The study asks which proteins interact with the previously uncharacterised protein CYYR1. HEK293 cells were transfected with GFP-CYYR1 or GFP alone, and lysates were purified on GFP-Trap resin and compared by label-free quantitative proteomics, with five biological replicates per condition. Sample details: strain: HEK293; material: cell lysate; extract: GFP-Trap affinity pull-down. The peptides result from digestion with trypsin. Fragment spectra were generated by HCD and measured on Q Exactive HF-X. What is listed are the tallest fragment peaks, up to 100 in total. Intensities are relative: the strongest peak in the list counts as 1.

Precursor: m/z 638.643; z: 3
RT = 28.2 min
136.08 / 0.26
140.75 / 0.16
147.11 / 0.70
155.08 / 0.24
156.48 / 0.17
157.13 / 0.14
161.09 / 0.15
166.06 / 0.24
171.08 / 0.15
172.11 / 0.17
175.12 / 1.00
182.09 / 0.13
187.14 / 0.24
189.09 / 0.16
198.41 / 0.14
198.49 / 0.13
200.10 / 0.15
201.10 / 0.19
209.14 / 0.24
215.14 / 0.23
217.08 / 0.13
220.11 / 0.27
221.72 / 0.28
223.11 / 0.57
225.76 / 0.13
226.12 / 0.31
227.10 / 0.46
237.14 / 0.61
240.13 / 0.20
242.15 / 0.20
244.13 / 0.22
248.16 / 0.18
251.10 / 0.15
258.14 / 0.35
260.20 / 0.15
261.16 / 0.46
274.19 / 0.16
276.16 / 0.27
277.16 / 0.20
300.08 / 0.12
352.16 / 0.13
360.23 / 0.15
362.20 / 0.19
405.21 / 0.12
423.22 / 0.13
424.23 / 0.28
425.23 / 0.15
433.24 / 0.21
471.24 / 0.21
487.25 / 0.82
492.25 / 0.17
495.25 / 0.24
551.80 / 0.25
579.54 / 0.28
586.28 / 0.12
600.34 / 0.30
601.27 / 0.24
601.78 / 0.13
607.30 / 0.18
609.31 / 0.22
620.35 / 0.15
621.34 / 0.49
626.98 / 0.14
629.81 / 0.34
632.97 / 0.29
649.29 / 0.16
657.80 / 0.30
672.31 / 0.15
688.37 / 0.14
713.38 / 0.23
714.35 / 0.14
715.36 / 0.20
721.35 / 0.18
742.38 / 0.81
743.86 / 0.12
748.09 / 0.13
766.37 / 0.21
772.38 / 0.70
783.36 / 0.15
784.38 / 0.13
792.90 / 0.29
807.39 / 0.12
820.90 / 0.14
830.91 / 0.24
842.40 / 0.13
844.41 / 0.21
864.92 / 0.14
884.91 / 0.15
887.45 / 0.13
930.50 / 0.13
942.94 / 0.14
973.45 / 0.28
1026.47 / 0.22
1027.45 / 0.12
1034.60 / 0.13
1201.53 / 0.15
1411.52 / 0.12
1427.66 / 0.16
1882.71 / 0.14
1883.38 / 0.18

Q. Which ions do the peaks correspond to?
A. 487.25 [y4], 147.11 [y1], 261.16 [y2], 258.14 [b2], 657.80 [b11^2], 600.34 [y5], 632.97 [precursor-17^3], 973.45 [y8], 601.27 [y10^2], 713.38 [b6], 244.13 [y4^2], 471.24 [b8^2], 844.41 [y7], 715.36 [y6], 240.13 [b2-18], 649.29 [b11-17^2], 1427.66 [b12], 1201.53 [y10], 884.91 [y15-17^2], 714.35 [b12^2]

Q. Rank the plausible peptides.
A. KETKPEPMEEDLPENK (confident, 99%)

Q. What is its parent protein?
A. Stress-induced-phosphoprotein 1 (STIP1, P31948), residues 207 to 222.

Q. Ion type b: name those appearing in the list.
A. b2, b6, b8, b11 and b12.

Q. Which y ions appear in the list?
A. y1, y2, y4, y5, y6, y7, y8 and y10.